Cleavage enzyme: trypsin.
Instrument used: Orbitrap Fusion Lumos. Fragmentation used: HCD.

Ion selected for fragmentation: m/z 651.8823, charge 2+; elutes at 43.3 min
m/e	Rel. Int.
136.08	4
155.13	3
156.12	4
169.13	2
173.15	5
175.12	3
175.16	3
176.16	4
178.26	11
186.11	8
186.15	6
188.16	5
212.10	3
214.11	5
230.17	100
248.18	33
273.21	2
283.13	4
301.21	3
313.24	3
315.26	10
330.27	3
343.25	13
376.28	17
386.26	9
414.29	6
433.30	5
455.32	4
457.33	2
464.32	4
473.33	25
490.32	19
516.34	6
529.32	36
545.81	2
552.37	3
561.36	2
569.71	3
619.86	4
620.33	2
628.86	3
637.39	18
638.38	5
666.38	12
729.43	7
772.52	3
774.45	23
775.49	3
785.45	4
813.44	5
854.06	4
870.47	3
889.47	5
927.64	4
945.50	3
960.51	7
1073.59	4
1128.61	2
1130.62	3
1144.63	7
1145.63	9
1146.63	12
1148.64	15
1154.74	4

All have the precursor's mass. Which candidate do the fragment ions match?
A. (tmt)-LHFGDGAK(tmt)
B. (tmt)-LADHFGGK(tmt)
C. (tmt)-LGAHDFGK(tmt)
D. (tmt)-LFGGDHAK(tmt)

Answer: B, (tmt)-LADHFGGK(tmt). Tally of matched b and y ions: 3 for A, 13 for B, 5 for C and 5 for D.

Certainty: 99%
Explained peaks:
whole tag	230.17
a1	315.26
b1	343.25
y1	376.28
b2	414.29
y2	433.30
y3	490.32
b3	529.32
y4	637.39
a4	638.38
b4	666.38
y5	774.45
a5	785.45
b5	813.44
b6	870.47
y6	889.47
y7	960.51